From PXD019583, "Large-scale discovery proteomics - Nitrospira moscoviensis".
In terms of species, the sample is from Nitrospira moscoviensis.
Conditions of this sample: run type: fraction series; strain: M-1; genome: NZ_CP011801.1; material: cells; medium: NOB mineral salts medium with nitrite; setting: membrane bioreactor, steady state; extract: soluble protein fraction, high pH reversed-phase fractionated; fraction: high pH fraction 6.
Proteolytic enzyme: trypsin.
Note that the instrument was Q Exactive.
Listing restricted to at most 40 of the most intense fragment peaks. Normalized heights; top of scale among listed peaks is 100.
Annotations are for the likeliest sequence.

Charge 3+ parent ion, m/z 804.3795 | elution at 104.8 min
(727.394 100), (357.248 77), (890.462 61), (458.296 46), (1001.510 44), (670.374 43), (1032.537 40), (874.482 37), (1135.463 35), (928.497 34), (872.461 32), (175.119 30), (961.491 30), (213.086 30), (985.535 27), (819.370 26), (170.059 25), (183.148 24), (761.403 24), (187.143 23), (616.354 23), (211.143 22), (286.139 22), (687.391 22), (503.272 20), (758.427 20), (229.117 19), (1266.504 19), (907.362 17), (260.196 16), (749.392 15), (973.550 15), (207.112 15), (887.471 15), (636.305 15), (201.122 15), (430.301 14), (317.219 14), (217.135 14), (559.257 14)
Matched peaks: 183.148: internal-PL-CO; 201.122: internal-LD-CO; 211.143: internal-PL; 213.086: internal-PD; 229.117: internal-LD; 260.196: y2; 357.248: y3; 458.296: y4; 670.374: y6; 727.394: y7; 872.461: y8-H2O; 890.462: y8; 907.362: b8; 961.491: y9; 1032.537: y10; 1135.463: b10; 1266.504: b11
Peptide call: SDNPYC(+57.02)GLLDMLAAYGPDTPLK
Match probability: 0.99
Modified residues: carbamidomethylation on C6
Formula: C106H163N25O35S2
Share of listed intensity explained: 55%
Cleavages seen: 11 of 21
From protein: TniQ domain-containing protein (NITMOv2_0117, A0A0K2G7H6)
Residues: 269-290
Taxon: Nitrospira moscoviensis